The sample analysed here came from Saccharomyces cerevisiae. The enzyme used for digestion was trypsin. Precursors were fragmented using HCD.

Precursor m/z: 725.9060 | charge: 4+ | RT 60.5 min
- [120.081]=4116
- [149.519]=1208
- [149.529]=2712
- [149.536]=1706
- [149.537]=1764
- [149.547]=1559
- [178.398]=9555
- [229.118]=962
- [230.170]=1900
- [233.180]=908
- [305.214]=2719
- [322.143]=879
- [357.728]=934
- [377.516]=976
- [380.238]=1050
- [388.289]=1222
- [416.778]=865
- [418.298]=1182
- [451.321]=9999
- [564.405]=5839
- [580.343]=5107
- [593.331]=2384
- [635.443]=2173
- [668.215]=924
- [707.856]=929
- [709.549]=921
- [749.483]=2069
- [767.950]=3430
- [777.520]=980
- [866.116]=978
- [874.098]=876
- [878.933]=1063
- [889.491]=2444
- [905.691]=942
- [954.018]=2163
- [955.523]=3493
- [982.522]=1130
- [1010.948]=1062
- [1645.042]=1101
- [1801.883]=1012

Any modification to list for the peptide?
Yes, it is modified: a TMTpro tag on the N-terminus, a TMTpro tag on K8 and a TMTpro tag on K18.

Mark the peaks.
451.321 y1 +K[+304.2071]
564.405 y2 +L
635.443 y3 +A
749.483 y4 +N
580.343 b3 +[+304.2071]-GFA
955.523 b6 +FID
767.950 b8²⁺ +FK[+304.2071]
889.491 b10²⁺ +NE
954.018 b11²⁺ +E
982.522 b12²⁺ +G
229.118 int ID
120.081 imm F
305.214 tag ion

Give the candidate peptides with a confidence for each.
[+304.2071]-GFAFIDFK[+304.2071]NEEGSTNALK[+304.2071] (confident)

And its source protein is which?
Nucleolar protein 13 (NOP13, P53883), residues 281 to 298.

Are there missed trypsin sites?
No cut occurred after K8, so the count is 1.